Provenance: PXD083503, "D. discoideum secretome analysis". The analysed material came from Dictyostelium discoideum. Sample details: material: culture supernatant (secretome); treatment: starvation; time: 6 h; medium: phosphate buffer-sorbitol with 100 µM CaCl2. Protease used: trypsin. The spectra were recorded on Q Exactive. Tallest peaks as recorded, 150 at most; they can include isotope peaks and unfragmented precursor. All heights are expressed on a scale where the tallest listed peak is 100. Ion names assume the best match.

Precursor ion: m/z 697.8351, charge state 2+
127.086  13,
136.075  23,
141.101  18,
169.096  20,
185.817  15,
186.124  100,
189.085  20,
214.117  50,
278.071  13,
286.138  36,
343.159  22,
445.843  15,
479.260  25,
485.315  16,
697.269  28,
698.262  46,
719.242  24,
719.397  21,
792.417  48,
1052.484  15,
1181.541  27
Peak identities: 792.417 y7, 1181.541 y10, 214.117 b2, 343.159 b3, 479.260 y4-NH3, 186.124 a2
Hits:
* NVEMEPQAFTTK [90%]
Mods: none
Chemical formula: C60H95N15O21S
Share of listed intensity explained: 46%
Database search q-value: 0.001
Species: Dictyostelium discoideum
Observed mass: 1393.656 Da